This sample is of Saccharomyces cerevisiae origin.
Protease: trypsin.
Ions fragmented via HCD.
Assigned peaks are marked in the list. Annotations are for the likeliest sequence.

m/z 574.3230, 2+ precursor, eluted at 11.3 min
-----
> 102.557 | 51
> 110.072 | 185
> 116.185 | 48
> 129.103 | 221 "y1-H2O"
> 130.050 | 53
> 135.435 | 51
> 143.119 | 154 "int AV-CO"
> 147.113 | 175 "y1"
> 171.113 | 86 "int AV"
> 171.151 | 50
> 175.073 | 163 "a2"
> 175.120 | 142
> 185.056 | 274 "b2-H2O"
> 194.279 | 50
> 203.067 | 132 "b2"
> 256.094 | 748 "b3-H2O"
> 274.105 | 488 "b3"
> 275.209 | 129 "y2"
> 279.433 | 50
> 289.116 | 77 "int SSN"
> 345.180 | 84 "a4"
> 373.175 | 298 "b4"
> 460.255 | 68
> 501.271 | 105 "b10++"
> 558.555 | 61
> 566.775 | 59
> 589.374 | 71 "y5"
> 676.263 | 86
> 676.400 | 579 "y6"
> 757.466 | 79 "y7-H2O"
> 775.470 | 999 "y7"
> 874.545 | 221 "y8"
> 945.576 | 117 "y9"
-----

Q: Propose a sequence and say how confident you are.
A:
#1 DSAVVSSNIKK (99%)

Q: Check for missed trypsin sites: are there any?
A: 1, namely after K10.